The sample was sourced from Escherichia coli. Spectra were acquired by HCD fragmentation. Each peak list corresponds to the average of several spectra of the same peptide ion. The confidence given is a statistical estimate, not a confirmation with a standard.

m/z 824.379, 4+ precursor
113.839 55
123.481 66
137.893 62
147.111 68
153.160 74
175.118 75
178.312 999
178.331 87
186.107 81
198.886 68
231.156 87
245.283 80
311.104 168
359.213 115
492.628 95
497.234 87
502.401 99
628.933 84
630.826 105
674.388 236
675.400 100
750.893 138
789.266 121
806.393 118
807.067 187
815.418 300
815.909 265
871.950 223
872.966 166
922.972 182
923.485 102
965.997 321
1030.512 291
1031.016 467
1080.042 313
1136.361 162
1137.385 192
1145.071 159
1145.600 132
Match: M[+15.9949]YEFSDM[+15.9949]AEVESTLEQLANREDGPFVVR - very likely
Mods: oxidation on M1 and oxidation on M7
Explained intensity: 49%
Protein: UPF0502 protein YceH (yceH, P29217)
Location: 124-151
Organism: Escherichia coli
Ion assignments:
113.839 55 n/a
123.481 66 n/a
137.893 62 n/a
147.111 68 n/a
153.160 74 n/a
175.118 75 y1
178.312 999 n/a
178.331 87 n/a
186.107 81 n/a
198.886 68 n/a
231.156 87 n/a
245.283 80 n/a
311.104 168 b2
359.213 115 n/a
492.628 95 n/a
497.234 87 n/a
502.401 99 n/a
628.933 84 n/a
630.826 105 n/a
674.388 236 y6
675.400 100 y6 13C
750.893 138 y13++
789.266 121 b6
806.393 118 y14-H2O++
807.067 187 n/a
815.418 300 y14++
815.909 265 y14++ 13C
871.950 223 y15++
872.966 166 n/a
922.972 182 n/a
923.485 102 n/a
965.997 321 y17++
1030.512 291 y18++
1031.016 467 y18++ 13C
1080.042 313 y19++
1136.361 162 b9
1137.385 192 n/a
1145.071 159 n/a
1145.600 132 n/a